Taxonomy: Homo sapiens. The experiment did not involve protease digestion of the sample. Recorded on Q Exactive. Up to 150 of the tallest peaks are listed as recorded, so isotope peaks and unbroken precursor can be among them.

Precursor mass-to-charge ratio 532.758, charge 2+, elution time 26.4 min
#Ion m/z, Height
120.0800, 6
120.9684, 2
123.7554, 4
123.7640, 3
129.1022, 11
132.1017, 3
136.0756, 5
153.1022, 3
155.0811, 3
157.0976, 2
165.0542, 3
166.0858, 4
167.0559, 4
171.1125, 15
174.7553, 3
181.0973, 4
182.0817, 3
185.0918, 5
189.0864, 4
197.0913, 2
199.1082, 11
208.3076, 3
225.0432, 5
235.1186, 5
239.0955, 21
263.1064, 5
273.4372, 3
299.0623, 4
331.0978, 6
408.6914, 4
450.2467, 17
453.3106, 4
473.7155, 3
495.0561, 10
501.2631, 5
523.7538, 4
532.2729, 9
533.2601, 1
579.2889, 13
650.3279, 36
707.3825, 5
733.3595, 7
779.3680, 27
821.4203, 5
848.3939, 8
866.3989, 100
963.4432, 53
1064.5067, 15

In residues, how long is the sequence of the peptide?
The peptide has 9 residues.

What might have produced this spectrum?
TPSEAEQRF, 0.99

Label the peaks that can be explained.
y7 at 866.40 | y8 at 963.44 | y5 at 650.33 | y6 at 779.37 | y3 at 450.25 | precursor at 1064.51 | a2 at 171.11 | y4 at 579.29 | b2 at 199.11 | y7-H2O at 848.39 | immonium F at 120.08 | PS internal at 185.09 | precursor-H2O++ at 523.75 | y1 at 166.09 | b2-H2O at 181.10 | y8-NH3++ at 473.72 | PS-CO internal at 157.10

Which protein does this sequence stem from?
Metalloprotease TIKI1 (TRABD2A, Q86V40), residues 411 to 419.